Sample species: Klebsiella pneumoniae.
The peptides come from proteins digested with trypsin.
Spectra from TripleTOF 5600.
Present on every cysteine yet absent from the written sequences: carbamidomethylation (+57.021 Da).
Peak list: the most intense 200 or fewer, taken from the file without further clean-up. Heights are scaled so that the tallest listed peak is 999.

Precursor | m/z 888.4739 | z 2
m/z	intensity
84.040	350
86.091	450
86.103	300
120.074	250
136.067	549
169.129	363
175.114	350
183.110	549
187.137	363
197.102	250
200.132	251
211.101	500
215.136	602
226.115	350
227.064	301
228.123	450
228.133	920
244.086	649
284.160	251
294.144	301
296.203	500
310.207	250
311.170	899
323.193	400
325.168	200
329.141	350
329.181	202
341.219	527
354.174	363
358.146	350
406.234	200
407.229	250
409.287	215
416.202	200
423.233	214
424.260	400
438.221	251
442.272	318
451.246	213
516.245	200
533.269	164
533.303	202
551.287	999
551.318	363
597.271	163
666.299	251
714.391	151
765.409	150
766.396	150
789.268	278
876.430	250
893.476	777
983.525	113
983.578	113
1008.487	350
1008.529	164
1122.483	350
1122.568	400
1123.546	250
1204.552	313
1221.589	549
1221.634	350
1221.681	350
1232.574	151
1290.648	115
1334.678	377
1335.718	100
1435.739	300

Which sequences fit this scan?
LNLTIVNDQVDQTFR (confidence 99%)

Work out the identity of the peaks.
551.287 y4, 228.133 b2, 311.170 int(NLT-H2O), 1221.589 y10, 341.219 b3, 424.260 b4-H2O, 1334.678 y11, 1008.487 y8, 442.272 b4, 1204.552 y10-NH3, 1435.739 y12, 438.221 y7-H2O²⁺, 876.430 y7-NH3, 423.233 y3, 329.181 int(NLT), 766.396 y13-NH3²⁺, 1335.718 b12-H2O